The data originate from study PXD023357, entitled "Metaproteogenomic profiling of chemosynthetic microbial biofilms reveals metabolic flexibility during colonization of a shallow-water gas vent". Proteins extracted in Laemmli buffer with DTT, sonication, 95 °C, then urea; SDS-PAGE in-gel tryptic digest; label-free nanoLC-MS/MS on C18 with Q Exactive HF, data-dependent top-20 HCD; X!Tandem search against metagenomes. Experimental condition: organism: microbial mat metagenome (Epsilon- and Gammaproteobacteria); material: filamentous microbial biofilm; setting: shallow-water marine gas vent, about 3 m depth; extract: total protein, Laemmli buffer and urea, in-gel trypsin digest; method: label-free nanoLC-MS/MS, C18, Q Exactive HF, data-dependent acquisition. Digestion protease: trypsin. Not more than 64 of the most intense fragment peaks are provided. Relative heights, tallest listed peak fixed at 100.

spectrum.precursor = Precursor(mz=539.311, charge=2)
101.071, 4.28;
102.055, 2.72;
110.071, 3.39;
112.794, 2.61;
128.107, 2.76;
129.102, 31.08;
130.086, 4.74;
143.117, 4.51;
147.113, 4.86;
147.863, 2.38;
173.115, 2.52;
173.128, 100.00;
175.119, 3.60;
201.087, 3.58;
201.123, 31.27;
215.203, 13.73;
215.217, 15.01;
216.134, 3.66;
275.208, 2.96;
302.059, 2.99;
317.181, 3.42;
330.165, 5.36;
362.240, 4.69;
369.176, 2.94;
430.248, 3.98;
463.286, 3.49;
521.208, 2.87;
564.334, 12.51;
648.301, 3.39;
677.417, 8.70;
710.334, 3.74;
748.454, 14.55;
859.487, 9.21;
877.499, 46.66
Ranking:
1. TVEALTTSKK: 99%
Modifications: none
Calculated mass: 1076.6077 Da
Explained intensity: 81%
Order taken from the database: T1-V2
Identified fragments:
| m/z | ion |
|---|---|
| 147.113 | y1 |
| 275.208 | y2 |
| 362.240 | y3 |
| 463.286 | y4 |
| 564.334 | y5 |
| 677.417 | y6 |
| 748.454 | y7 |
| 877.499 | y8 |
| 201.123 | b2 |
| 330.165 | b3 |
| 129.102 | y1-H2O |
| 130.086 | y1-NH3 |
| 859.487 | y8-H2O |
| 430.248 | y8-H2O(2+) |
| 173.128 | a2 |
| 201.087 | EA internal |
| 216.134 | SK internal |
| 317.181 | TSK internal |
| 102.055 | E immonium |